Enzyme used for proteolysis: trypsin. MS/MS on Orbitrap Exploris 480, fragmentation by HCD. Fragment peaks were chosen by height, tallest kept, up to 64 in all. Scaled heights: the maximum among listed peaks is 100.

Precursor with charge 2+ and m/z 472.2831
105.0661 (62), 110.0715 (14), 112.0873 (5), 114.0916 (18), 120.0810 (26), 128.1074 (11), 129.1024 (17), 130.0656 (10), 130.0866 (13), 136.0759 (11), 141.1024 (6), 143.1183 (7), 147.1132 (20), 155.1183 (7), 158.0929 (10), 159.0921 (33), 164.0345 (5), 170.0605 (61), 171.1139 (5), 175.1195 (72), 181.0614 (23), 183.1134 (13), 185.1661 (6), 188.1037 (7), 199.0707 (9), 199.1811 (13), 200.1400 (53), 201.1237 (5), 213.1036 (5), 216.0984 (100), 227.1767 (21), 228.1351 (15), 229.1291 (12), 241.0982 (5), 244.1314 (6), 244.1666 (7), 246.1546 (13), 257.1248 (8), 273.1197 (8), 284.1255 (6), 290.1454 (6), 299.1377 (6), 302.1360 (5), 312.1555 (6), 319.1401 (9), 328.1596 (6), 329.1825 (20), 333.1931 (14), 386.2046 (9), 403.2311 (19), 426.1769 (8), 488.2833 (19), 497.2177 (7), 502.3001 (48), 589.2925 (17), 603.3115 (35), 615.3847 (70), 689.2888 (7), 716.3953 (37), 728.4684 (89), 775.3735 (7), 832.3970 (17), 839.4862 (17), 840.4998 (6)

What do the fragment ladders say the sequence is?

Charge 2+ and m/z 472.2831 put the neutral mass of the precursor at 942.552 Da.

y ions read from the C-terminal end; the starting point is water plus a proton (19.018):
y1 175.1195: +156.1017 = R
y2 290.1454: +115.0259 = D
y3 403.2311: +113.0857 = L/I
y4 502.3001: +99.0690 = V
y5 615.3847: +113.0846 = L/I
y6 728.4684: +113.0837 = L/I
Difference between MH+ and the last y ion: 215.09 = maybe N + T, or Q + S; order not shown

b ions in order from the N-terminus, measured from a proton (1.007):
b2 216.0984: +215.0911 = maybe N + T, or Q + S; order not shown
b3 329.1825: +113.0841 = L/I

Partial sequence: [gap 215.0911]LLVLDR. Any L could be I.

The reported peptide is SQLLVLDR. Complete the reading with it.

215.0911: SQ, 215.091 by calculation
The peptide's calculated mass is 942.550 Da.

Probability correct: 99%
Peak identities: 112.09 immonium R-NH3, 158.09 y1-NH3, 175.12 y1, 188.10 a2, 199.07 b2-NH3, 216.10 b2, 273.12 y2-NH3, 290.15 y2, 312.16 b3-NH3, 329.18 b3, 386.20 y3-NH3, 403.23 y3, 502.30 y4, 615.38 y5, 728.47 y6